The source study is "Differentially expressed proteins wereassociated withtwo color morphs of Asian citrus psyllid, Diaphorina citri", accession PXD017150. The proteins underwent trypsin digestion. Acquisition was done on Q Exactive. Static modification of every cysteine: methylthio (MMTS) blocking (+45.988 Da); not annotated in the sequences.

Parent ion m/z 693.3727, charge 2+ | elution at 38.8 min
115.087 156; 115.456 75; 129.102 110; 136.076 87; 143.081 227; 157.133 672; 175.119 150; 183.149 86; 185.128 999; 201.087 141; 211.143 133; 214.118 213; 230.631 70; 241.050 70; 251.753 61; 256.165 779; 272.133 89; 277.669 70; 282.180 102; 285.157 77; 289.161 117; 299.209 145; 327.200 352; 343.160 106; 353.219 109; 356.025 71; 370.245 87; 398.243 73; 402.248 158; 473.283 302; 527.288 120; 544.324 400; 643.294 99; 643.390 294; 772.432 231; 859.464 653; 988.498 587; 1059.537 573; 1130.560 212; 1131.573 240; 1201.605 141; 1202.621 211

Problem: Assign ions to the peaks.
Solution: 175.119 is y1 +R; 289.161 is y2 +N; 402.248 is y3 +L; 473.283 is y4 +A; 544.324 is y5 +A; 643.390 is y6 +V; 772.432 is y7 +E; 859.464 is y8 +S; 988.498 is y9 +E; 1059.537 is y10 +A; 1130.560 is y11 +A; 1201.605 is y12 +A; 185.128 is b2 +AL; 256.165 is b3 +A; 327.200 is b4 +A; 398.243 is b5 +A; 527.288 is b6 +E; 272.133 is y2-NH3; 157.133 is a2; 299.209 is a4; 370.245 is a5; 115.087 is AA-CO internal; 143.081 is AA internal; 201.087 is AE internal; 214.118 is AAA internal; 343.160 is AAAE internal; 1131.573 is y11+i

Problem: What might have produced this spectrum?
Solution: ALAAAESEVAALNR [0.99]

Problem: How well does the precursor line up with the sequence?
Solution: The calculated value is m/z 693.3728, and the resulting error is -0.1 ppm.